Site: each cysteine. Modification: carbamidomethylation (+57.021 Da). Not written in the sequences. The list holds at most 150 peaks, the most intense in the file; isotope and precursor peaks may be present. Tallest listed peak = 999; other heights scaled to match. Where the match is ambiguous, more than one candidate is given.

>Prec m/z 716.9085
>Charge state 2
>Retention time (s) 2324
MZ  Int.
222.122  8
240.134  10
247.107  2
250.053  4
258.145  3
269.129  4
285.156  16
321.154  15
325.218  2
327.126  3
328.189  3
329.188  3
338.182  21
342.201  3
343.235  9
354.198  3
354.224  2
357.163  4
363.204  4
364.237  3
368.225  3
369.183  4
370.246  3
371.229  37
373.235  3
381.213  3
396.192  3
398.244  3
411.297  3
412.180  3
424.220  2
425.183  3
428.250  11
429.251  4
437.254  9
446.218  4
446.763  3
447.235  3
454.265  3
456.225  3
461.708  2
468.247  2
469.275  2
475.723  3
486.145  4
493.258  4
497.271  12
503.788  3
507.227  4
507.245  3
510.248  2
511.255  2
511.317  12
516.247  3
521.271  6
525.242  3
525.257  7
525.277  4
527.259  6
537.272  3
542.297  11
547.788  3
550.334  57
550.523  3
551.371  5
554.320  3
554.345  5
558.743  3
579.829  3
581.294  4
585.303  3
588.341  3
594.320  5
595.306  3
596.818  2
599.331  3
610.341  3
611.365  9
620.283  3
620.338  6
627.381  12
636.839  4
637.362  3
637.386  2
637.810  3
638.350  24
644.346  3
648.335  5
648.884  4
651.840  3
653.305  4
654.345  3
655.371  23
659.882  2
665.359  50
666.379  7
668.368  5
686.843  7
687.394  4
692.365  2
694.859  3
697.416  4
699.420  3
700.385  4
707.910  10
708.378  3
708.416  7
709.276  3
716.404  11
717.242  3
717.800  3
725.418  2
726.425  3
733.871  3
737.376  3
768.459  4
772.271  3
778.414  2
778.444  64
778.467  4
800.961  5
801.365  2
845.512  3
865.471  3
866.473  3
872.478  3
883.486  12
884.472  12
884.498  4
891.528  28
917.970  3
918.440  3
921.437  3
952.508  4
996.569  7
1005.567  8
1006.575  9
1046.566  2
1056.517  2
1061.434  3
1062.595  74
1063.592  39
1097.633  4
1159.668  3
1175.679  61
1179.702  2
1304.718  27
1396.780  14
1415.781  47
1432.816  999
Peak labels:
b(2)-H2O 240.134
b(2) 258.145
internal-IGN 285.156
y(2)-NH3 321.154
b(6)++ 328.189
y(2) 338.182
internal-LID 342.201
a(3) 343.235
b(3)-NH3 354.198
b(3) 371.229
y(6)-NH3++ 381.213
b(4) 428.250
b(4) isotope 429.251
y(3) 437.254
b(5) 542.297
y(4) 550.334
y(10)-NH3++ 579.829
y(10)++ 588.341
a(6) 627.381
b(6)-H2O 637.362
b(6)-NH3 638.350
y(11)-NH3++ 644.346
y(5)-NH3 648.335
b(6) 655.371
y(5) 665.359
precursor-H2O++ 707.910
precursor-H2O++ isotope 708.416
b(7) 768.459
y(6) 778.444
b(8)-H2O 865.471
b(8)-H2O isotope 866.473
b(8) 883.486
y(7) 891.528
b(9) 996.569
y(8) 1005.567
y(8) isotope 1006.575
y(9) 1062.595
y(9) isotope 1063.592
y(10) 1175.679
y(11) 1304.718
precursor 1432.816
Match: KEIGNLIDIVYR
Posterior probability: 99%
PTMs: none
Molecular formula: C65H109N17O19
Calculated mass: 1431.8086 Da
Mass error: -4.3 ppm
Intensity explained: 79%
Bond coverage: 10 of 11
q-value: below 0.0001
Protein: DNA-directed RNA polymerase subunit beta' (rpoC, Q9AAU1)
Residues: 599-610

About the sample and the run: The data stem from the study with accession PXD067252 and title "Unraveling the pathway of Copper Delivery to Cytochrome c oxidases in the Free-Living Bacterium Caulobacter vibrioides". Derived from Caulobacter vibrioides NA1000. Sample details: strain: NA1000; material: whole cells. The digesting enzyme was trypsin. The experiment used timsTOF Pro as its mass spectrometer.